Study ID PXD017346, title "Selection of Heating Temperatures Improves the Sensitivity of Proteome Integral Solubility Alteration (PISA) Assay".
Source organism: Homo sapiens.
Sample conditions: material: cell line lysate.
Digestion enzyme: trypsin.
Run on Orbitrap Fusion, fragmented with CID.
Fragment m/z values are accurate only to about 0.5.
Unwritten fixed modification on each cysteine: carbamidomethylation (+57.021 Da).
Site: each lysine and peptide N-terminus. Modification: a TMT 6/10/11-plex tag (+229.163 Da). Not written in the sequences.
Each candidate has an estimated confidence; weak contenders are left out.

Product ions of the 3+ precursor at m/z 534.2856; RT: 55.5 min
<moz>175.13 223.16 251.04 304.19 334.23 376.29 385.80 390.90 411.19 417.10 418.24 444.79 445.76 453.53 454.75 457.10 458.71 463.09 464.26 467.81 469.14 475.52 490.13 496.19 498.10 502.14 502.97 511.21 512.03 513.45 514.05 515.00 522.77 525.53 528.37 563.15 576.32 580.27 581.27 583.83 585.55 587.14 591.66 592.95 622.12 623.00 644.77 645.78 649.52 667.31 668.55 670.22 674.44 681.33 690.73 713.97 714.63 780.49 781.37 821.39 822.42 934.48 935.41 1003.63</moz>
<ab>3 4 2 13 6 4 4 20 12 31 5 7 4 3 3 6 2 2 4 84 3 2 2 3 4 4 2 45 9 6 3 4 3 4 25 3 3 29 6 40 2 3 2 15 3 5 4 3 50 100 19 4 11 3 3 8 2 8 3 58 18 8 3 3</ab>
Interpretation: ELSDFISYLQ(deam)R
Posterior probability: 99%
Mods: deamidation on Q10 | Calculated monoisotopic mass: 1599.8347 Da | Intensity explained: 80% | Backbone bonds with an ion: 7 of 10 | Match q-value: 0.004 | Protein: Protein disulfide-isomerase A3 (PDIA3, P30101) | Protein's organism: Homo sapiens | Observed mass: 1599.835 Da | Order not fixed by the main ion series: E1-D4
Fragment assignments: 175.13 y(1), 304.19 y(2), 334.23 y(5)(2+), 390.90 y(6)(2+), 411.19 b(5)(2+), 417.10 y(3), 418.24 y(3) M+1, 464.26 y(7)(2+), 467.81 b(6)(2+), 511.21 b(7)(2+), 528.37 p-18(3+), 580.27 y(4), 581.27 y(4) M+1, 583.83 b(8)-18(2+), 592.95 b(8)(2+), 649.52 b(9)(2+), 667.31 y(5), 674.44 b(4), 713.97 b(10)(2+), 780.49 y(6), 781.37 y(6) M+1, 821.39 b(5), 822.42 b(5) M+1, 934.48 b(6), 935.41 b(6) M+1